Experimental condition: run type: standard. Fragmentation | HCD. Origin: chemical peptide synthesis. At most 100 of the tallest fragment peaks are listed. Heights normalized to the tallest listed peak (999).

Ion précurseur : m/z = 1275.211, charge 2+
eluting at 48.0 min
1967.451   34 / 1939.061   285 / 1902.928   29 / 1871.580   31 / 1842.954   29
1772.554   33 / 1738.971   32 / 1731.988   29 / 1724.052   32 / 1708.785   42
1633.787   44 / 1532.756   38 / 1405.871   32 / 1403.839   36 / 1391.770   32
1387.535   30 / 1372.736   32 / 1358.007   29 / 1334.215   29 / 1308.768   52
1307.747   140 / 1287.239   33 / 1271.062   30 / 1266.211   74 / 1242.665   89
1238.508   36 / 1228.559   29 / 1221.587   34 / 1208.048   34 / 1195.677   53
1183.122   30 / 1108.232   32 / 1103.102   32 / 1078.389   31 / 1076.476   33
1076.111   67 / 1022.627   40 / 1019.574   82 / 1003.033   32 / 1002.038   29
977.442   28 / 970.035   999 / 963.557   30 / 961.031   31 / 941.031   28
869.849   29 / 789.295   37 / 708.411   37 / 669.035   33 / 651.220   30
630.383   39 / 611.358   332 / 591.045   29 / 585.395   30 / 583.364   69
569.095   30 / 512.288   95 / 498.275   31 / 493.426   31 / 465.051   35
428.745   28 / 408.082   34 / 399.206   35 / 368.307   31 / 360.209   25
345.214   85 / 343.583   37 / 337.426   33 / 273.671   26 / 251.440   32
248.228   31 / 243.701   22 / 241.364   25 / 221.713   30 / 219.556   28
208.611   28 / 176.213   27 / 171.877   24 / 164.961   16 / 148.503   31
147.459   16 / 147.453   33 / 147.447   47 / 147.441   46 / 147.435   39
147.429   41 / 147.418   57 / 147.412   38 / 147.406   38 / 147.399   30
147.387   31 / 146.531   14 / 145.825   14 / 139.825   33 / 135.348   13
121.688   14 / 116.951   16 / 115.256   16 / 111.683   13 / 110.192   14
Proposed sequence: MGPIIVPPGGHSVPSTPPVVTIAPTK
Estimated confidence: high
Runners-up: -
Modifications: none
Intensity explained: 50%
Assignments:
m/z 345.214: y3
m/z 630.383: y6
m/z 1022.627: y10
m/z 1307.747: y13
m/z 1939.061: y20
m/z 970.035: y20++
m/z 1019.574: y21++
m/z 1076.111: y22++
m/z 399.206: b4
m/z 512.288: b5
m/z 611.358: b6
m/z 708.411: b7
m/z 1242.665: b13
m/z 1103.102: b23++
m/z 961.031: y20-H2O++
m/z 1002.038: b21-H2O++
m/z 583.364: a6
m/z 1266.211: parent-H2O++